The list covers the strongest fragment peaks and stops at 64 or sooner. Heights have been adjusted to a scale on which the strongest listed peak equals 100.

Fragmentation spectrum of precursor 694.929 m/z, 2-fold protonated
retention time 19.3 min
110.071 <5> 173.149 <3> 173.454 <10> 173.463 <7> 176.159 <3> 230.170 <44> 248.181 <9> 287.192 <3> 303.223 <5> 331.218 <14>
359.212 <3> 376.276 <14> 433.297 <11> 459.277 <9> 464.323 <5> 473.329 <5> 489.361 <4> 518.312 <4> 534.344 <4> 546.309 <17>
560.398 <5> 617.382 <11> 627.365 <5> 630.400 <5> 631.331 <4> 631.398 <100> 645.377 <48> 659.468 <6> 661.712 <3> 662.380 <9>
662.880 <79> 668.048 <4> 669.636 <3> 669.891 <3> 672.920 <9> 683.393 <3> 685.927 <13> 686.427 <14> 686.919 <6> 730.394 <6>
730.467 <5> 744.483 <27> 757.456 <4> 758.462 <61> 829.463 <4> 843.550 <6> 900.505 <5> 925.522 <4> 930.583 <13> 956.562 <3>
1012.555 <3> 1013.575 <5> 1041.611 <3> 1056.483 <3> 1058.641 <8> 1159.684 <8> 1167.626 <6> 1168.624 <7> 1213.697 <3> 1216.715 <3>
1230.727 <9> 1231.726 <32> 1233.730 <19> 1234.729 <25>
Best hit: [TMT6plex]-TQSVIPTGK[TMT6plex]
Conf.: almost certain
Alternative assignments: none found
Mods: a TMT 6/10/11-plex tag on the N-terminus and a TMT 6/10/11-plex tag on K9
Intensity explained: 57%
Bond coverage: 8 of 8
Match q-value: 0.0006
Protein match: Spermatogenesis-associated protein 31E1 (SPATA31E1, Q6ZUB1)
Protein positions: 556-564
Taxon: Homo sapiens
Neutral mass: 1387.843 Da
Ions assigned:
mz,ion
230.170,intact tag
303.223,a1+
331.218,b1+
376.276,y1+
433.297,y2+
459.277,b2+
518.312,a3+
534.344,y3+
546.309,b3+
617.382,a4+
627.365,b4-H2O+
631.398,y4+
645.377,b4+
685.927,precursor-H2O++
686.427,precursor-H2O++ isotope
730.467,a5+
744.483,y5+
758.462,b5+
843.550,y6+
930.583,y7+
956.562,b7+
1013.575,b8+
1041.611,y8-NH3+
1058.641,y8+

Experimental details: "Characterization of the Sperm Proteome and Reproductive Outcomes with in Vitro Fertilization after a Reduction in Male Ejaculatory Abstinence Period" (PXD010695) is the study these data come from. The sample under study is from Homo sapiens. Sample details: material: sperm from semen; clinical group: normal. Proteins were cut into peptides with trypsin. Mass spectrometer: Orbitrap Fusion. Fragmentation method: HCD.